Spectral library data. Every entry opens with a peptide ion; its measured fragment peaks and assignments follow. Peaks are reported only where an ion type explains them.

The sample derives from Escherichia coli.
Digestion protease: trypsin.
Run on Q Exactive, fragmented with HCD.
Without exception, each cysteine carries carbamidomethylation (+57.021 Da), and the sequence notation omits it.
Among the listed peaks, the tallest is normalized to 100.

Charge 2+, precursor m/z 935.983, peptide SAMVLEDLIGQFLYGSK
129.102(30.5) y1-H2O
130.085(9.5) y1-NH3
131.081(10.5) a2
136.075(14.8) Y immonium
147.112(13.8) y1
159.076(21.6) b2
185.165(11.4) int(VL-CO)
186.088(16.4) int(GQ)
201.123(18.9) int(DL-CO)
203.121(18.9) int(MV-CO)
213.159(12.5) int(VL)
229.117(13.3) int(DL)
231.115(15.3) int(MV)
234.145(12.4) y2
243.133(13.2) int(LE)
290.116(100.0) b3
291.166(40.1) y3
299.170(11.0) int(IGQ)
333.155(23.8) int(GQF)
358.159(29.9) int(LED)
361.190(16.7) a4
371.175(11.2) b4-H2O
389.183(36.0) b4
446.241(13.7) int(IGQF)
454.229(65.3) y4
502.268(15.7) b5
567.313(29.3) y5
714.382(32.0) y6
746.345(9.8) b7
899.458(63.8) y8
1012.543(27.2) y9
1125.627(9.4) y10
1240.662(14.8) y11
1369.705(16.9) y12
Match probability: 99%

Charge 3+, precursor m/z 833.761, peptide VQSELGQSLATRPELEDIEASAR
175.119(21.1) y1
200.139(7.6) a2
211.107(17.5) b2-NH3
217.082(7.5) int(SE)
228.134(35.3) b2
315.166(7.9) b3
404.224(13.9) y4
606.296(10.9) y11-H2O(2+)
646.352(27.0) y6
779.396(13.5) y14(2+)
835.938(9.9) y15(2+)
879.455(25.7) y16(2+)
943.482(13.7) y17(2+)
971.994(67.5) y18(2+)
1028.536(38.2) y19(2+)
1093.056(14.8) y20(2+)
1127.568(8.6) b21(2+)
1136.573(100.0) y21(2+)
1211.587(14.0) y11-H2O
1229.600(14.9) y11
Match probability: 99%

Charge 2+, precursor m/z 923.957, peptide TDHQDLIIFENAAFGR
175.119(27.7) y1
216.097(11.0) int(QD-CO)
244.093(21.9) int(QD)
266.124(19.9) int(HQ)
336.130(22.7) b3-H2O
354.140(55.6) b3
357.177(13.6) int(QDL)
381.151(24.0) int(DHQ)
482.198(18.6) b4
494.236(11.3) int(HQDL)
521.284(10.6) y5
579.216(11.9) b5-H2O
597.225(46.1) b5
635.328(28.5) y6
710.310(42.9) b6
764.365(18.3) y7
823.391(20.7) b7
911.434(57.9) y8
1024.520(100.0) y9
1137.602(58.7) y10
1250.691(35.8) y11
1365.714(53.5) y12
1476.758(14.6) y13-NH3
1493.777(33.7) y13
Match probability: 99%